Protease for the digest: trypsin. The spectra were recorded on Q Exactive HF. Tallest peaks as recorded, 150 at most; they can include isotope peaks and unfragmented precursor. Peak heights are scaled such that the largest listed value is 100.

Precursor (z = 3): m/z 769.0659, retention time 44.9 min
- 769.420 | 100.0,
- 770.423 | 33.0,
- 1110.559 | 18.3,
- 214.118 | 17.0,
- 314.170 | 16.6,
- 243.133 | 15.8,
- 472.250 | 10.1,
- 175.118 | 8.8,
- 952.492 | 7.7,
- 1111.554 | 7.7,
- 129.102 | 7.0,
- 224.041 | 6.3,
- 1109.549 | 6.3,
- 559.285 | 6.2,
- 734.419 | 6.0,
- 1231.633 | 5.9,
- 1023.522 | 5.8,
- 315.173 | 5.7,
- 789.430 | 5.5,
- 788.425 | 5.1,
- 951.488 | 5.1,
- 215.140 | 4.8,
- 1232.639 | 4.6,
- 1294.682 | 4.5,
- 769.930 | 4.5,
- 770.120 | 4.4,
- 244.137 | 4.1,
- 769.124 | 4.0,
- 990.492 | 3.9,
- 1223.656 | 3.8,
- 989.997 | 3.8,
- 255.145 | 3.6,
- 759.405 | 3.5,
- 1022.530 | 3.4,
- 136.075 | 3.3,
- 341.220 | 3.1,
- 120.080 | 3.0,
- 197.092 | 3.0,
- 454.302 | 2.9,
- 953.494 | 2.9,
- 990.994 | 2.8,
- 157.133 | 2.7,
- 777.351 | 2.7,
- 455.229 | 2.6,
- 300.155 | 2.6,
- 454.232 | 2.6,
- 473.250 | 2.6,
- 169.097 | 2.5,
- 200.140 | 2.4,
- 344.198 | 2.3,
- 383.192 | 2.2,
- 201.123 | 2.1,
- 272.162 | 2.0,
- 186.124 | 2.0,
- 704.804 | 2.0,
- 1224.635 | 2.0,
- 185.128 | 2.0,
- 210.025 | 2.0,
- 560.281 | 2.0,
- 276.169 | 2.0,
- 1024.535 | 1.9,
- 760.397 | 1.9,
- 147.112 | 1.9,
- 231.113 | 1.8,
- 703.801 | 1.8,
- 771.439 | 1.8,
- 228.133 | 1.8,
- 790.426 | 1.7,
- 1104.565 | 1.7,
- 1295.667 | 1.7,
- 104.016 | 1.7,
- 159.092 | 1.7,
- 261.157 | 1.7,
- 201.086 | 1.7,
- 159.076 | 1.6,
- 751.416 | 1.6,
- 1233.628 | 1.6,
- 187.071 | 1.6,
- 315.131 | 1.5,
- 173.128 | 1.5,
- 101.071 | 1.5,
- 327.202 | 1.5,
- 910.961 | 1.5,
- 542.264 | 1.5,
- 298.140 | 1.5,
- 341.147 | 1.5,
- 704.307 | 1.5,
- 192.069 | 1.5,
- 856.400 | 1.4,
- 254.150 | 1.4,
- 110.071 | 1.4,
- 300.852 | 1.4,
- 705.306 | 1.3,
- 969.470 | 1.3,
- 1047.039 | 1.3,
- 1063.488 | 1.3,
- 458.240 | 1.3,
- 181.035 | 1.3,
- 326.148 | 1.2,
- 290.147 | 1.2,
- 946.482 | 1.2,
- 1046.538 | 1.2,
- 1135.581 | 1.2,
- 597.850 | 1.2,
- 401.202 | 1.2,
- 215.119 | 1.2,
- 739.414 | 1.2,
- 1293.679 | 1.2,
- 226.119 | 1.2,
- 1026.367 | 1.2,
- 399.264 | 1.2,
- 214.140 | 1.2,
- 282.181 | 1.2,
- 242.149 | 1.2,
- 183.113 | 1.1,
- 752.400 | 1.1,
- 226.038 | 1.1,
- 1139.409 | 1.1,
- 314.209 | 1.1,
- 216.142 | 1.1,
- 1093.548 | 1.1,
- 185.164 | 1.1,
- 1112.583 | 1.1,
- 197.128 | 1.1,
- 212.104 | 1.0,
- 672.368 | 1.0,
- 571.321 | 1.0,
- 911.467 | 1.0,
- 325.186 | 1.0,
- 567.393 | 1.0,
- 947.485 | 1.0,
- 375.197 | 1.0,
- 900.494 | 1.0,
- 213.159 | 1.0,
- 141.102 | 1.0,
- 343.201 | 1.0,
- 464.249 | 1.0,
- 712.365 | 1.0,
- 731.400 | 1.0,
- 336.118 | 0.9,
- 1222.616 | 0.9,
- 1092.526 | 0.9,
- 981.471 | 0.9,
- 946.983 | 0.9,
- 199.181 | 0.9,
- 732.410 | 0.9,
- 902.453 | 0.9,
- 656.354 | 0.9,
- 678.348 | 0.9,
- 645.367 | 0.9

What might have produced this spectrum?
VNISAGEQFKPDFLSISPNNK
Confidence in the match: 99%
Other possibilities: none found

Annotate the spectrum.
147.112 is y(1) +K; 261.157 is y(2) +N; 375.197 is y(3) +N; 472.250 is y(4) +P; 559.285 is y(5) +S; 672.368 is y(6) +I; 759.405 is y(7) +S; 1231.633 is y(11); 910.961 is y(16)²⁺; 946.482 is y(17)²⁺ +A; 989.997 is y(18)²⁺ +S; 1046.538 is y(19)²⁺ +I; 214.118 is b(2) +VN; 327.202 is b(3) +I; 129.102 is y(1)-H2O; 455.229 is y(4)-NH3; 542.264 is y(5)-NH3; 902.453 is y(16)-NH3²⁺; 981.471 is y(18)-NH3²⁺; 197.092 is b(2)-NH3; 186.124 is a(2); 254.150 is internal ISA-H2O; 272.162 is internal ISA; 314.209 is internal LSI; 315.131 is internal GEQ; 326.148 is internal PNN; 101.071 is imm. Q; 120.080 is imm. F; 215.119 is b(2) M+1; 473.250 is y(4) M+1; 911.467 is y(16)²⁺ M+1; 946.983 is y(17)²⁺ M+1; 947.485 is y(17)²⁺ M+2; 990.492 is y(18)²⁺ M+1; 990.994 is y(18)²⁺ M+2; 1047.039 is y(19)²⁺ M+1; 1232.639 is y(11) M+1
Likely co-fragmented peptide: IEAISAYGSQLLDR/2 at m/z 768.41, with 175.118 is y(1); 243.133 is b(2); 290.147 is y(2); 314.170 is b(3); 731.400 is y(6); 788.425 is y(7); 951.488 is y(8); 1022.530 is y(9); 1293.679 is y(12)